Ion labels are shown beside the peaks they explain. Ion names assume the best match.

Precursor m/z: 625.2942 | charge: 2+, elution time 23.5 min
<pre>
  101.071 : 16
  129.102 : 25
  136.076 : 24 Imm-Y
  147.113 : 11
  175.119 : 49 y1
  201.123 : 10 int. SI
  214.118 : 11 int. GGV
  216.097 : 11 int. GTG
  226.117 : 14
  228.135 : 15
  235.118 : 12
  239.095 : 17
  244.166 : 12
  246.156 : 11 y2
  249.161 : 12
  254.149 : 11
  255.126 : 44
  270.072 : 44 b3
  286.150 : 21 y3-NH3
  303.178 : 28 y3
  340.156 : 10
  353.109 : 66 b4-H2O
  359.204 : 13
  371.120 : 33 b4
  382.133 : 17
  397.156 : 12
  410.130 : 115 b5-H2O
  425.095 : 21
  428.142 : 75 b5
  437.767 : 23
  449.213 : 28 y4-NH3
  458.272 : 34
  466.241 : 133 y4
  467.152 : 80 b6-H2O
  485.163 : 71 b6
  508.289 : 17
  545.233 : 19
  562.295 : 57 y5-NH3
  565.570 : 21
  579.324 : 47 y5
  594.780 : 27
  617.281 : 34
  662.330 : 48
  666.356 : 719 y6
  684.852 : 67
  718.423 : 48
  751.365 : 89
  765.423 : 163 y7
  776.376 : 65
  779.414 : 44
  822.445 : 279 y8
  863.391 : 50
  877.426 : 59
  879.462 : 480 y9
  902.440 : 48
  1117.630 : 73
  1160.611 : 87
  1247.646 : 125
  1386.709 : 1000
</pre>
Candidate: DN(-17.03)GTGGVSIYGAR
Reliability: favoured

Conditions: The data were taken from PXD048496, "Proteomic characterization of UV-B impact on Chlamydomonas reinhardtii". Biological source: Chlamydomonas reinhardtii. The sample: material: cells, membrane-enriched pellet; treatment: control (UV-B blocked); time: 16 h; medium: High Salt Medium. The enzyme used for digestion was trypsin. Instrument for these spectra: Q Exactive HF.